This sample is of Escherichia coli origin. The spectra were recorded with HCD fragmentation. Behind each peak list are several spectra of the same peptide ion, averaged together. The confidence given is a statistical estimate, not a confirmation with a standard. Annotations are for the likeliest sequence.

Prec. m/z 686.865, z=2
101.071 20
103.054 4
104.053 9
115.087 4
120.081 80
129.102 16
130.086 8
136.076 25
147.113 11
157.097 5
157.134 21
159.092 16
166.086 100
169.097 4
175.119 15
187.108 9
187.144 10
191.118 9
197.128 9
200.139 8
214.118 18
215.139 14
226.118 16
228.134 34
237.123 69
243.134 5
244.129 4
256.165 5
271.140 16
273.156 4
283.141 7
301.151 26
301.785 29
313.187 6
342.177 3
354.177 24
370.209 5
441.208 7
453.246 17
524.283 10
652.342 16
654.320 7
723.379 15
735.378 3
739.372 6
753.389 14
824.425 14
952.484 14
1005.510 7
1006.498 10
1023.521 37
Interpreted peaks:
- 166.086: y1 +F
- 237.123: y2 +A
- 214.118: b3 +GGV
- 301.151: b4 +S
- 654.320: b7 +PQQ
- 753.389: b8 +V
- 824.425: b9 +A
- 952.484: b10 +Q
- 1023.521: b11 +A
- 283.141: b4-H2O
- 735.378: b8-H2O
- 1005.510: b11-H2O
- 1006.498: b11-NH3
- 273.156: a4
- 129.102: int. GV-CO
- 157.097: int. GV
- 169.097: int. VS-H2O
- 187.108: int. VS
- 200.139: int. QV-CO
- 226.118: int. PQ
- 228.134: int. QV
- 244.129: int. GVS
- 256.165: int. AIA
- 271.140: int. AQA
- 313.187: int. QAI
- 354.177: int. PQQ
- 370.209: int. VAQA
- 441.208: int. SPQQ
- 453.246: int. PQQV
- 524.283: int. PQQVA
- 652.342: int. PQQVAQ
- 101.071: immonium Q
- 120.081: immonium F
Ranked matches:
1. GGVSPQQVAQAIAF, confident
Molecular formula: C61H97N17O19
Share of listed intensity explained: 75%
Cleavages seen: 9 of 13
Protein match: Argininosuccinate lyase (argH, P11447)
Taxon: Escherichia coli
Residues the ladder does not order: G1-V3, P5-Q7